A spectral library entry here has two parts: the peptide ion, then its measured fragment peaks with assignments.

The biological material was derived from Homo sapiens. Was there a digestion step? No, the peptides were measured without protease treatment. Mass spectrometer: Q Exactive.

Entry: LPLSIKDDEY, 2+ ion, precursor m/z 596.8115
120.078 278
129.102 383
132.102 46
136.076 343 immonium Y
152.057 48
166.053 94
166.087 66
173.092 41
182.081 320 y1
183.149 553 a2
186.124 39
201.087 44
201.124 42 internal LS
211.144 347 b2
227.102 41
231.098 39
242.186 42 internal IK
264.137 44
280.165 38 internal PLS-H2O
283.131 49
293.114 50 y2-H2O
298.177 59 internal PLS
319.111 105
324.227 44 b3
329.102 114
330.147 45
358.068 54
383.264 39 a4
393.250 59 b4-H2O
411.258 54 b4
424.182 44
425.167 104
435.734 41
442.195 45
444.247 41 internal SIKD
449.730 53
488.197 50 internal KDDE
493.414 54
557.330 47
559.272 91
669.273 340 y5
672.357 72
688.314 110
713.129 76
768.429 41
769.409 52
782.356 102 y6
783.381 45
801.402 120
831.400 65
834.340 55
851.382 98 y7-H2O
869.388 874 y7
880.455 36
898.450 183
940.504 40
964.461 73 y8-H2O
982.473 564 y8
1011.534 104 b9
1053.611 54
1061.518 139 y9-H2O
1079.528 999 y9
1189.669 39
1217.657 54
Confidence: 0.99

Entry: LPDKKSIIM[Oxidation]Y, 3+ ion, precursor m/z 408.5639
120.079 22
129.102 68
132.102 19
136.076 529 immonium Y
147.044 24
165.055 144
180.102 32
182.081 186 y1
183.149 42 a2
185.092 30
211.144 30 b2
213.087 109
229.154 34
237.087 19
244.130 21
261.128 18
265.119 76 y2-CH4SO
283.112 30
289.860 21
321.202 19
326.172 32 b3
329.116 58 y2
341.182 53 internal PDK
376.719 22
456.255 23
462.235 24
469.275 29 internal PDKK
475.274 33
475.806 18
525.339 26
570.398 21
578.317 67 y5-CH4SO
651.382 19 b6-H2O
653.434 85
669.401 40 b6
670.390 19
685.425 74
706.416 55 y6-CH4SO
717.432 18
752.433 19
754.480 176 a7
764.469 37 b7-H2O
768.458 133
782.480 472 b7
816.428 25
832.464 75
834.510 135 y7-CH4SO
837.522 85
847.510 60
865.512 999
867.573 83
883.520 156
895.565 148 b8
901.517 131
929.512 317
949.528 38
950.547 18
978.596 130 b9-CH4SO
1000.581 107
1013.530 26 y8
1028.577 67
1042.593 32 b9
1046.587 579 y9-CH4SO
1110.590 89 y9
Confidence: 0.99